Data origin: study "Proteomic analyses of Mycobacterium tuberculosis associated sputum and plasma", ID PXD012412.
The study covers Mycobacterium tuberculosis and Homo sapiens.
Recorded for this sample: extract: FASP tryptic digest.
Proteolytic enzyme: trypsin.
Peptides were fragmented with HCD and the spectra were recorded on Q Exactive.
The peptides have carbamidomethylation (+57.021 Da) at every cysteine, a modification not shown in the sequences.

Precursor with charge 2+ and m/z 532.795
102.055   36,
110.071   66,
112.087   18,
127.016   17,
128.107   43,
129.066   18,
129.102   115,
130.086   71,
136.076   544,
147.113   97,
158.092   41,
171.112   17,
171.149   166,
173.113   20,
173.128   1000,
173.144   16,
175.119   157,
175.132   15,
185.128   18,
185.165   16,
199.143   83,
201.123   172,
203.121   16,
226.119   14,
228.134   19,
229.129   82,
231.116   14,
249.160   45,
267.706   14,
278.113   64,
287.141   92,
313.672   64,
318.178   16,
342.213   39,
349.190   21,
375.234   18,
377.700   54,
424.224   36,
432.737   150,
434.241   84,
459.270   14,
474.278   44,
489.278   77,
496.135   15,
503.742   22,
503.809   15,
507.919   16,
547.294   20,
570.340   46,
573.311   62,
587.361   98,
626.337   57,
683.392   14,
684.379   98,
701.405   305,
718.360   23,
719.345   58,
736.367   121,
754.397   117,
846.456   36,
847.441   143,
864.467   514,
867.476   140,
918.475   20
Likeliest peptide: SLYNLRGNK
Estimated confidence: near certain
Alternatives: none found
Mods: none
Formula: C46H77N15O14
Theoretical neutral mass: 1063.5774 Da
Cleavages seen: 7 of 8
Protein match: Keratin, type II cytoskeletal 4 (KRT4, P19013)
Species: Homo sapiens
Peak annotations: 147.113 = y1 | 318.178 = y3 | 474.278 = y4 | 587.361 = y5 | 701.405 = y6 | 864.467 = y7 | 432.737 = y7^2 | 489.278 = y8^2 | 201.123 = b2 | 918.475 = b8 | 129.102 = y1-18 | 130.086 = y1-17 | 229.129 = y4-17^2 | 570.340 = y5-17 | 684.379 = y6-17 | 847.441 = y7-17 | 424.224 = y7-17^2 | 173.128 = a2 | 228.134 = internal NL | 278.113 = internal YN | 547.294 = internal YNLR | 112.087 = immonium R-17 | 136.076 = immonium Y
Probably mixed in: VVLGAHNLSR [z=2] - 175.119 = y1 | 199.143 = b2 | 375.234 = y3 | 626.337 = y5 | 754.397 = y7 | 867.476 = y8